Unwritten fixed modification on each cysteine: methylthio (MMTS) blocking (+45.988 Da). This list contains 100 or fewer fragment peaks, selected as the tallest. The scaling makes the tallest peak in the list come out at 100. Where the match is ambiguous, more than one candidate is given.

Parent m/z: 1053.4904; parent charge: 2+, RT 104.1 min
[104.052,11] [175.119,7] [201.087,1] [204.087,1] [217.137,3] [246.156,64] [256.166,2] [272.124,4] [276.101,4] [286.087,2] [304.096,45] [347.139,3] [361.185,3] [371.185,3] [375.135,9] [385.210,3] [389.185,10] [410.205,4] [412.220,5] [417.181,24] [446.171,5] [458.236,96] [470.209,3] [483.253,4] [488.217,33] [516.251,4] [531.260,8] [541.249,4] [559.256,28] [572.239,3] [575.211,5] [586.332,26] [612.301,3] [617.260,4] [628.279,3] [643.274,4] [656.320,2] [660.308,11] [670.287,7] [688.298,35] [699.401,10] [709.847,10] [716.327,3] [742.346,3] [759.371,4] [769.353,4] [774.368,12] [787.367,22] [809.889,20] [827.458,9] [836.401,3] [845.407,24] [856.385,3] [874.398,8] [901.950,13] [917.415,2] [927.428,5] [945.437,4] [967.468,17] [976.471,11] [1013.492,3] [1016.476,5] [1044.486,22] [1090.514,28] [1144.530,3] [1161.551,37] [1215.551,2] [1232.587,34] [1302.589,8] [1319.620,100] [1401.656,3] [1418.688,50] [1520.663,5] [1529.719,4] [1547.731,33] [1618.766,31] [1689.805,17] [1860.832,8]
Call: GDMLAAEVSAANCQLKPDAR
ID confidence: very high, 99%
Modifications: only the fixed ones; Precursor mass error: -2.0 ppm; Cleavages seen: 16 of 19; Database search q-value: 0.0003; Source protein: Cysteine protease inhibitor (CPI, L0HAX6); Species: Heligmosomoides polygyrus
Peak assignments: 175.119 y1, 246.156 y2, 361.185 y3, 458.236 y4, 586.332 y5, 976.471 y8, 1090.514 y9, 1161.551 y10, 1232.587 y11, 1319.620 y12, 660.308 y12++, 1418.688 y13, 709.847 y13++, 1547.731 y14, 774.368 y14++, 1618.766 y15, 809.889 y15++, 1689.805 y16, 845.407 y16++, 901.950 y17++, 967.468 y18++, 304.096 b3, 417.181 b4, 488.217 b5, 559.256 b6, 688.298 b7, 787.367 b8, 874.398 b9, 945.437 b10, 1016.476 b11, 1520.663 b15, 1860.832 b18, 1144.530 y10-NH3, 1215.551 y11-NH3, 1302.589 y12-NH3, 1401.656 y13-NH3, 1529.719 y14-H2O, 836.401 y16-H2O++, 286.087 b3-H2O, 470.209 b5-H2O, 541.249 b6-H2O, 670.287 b7-H2O, 769.353 b8-H2O, 856.385 b9-H2O, 927.428 b10-H2O, 276.101 a3, 389.185 a4, 531.260 a6, 759.371 a8, 1044.486 prec-H2O++, 201.087 int(AE), 256.166 int(LAA), 272.124 int(AAE), 385.210 int(LAAE), 412.220 int(KPDA), 104.052 M immonium

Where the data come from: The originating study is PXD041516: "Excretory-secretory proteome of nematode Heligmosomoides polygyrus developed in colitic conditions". The sample originates from Heligmosomoides polygyrus bakeri. The sample: material: excretory-secretory products; time: L4 stage (6 days post infection). Protein cleavage by trypsin. For these measurements the instrument was LTQ Orbitrap Elite.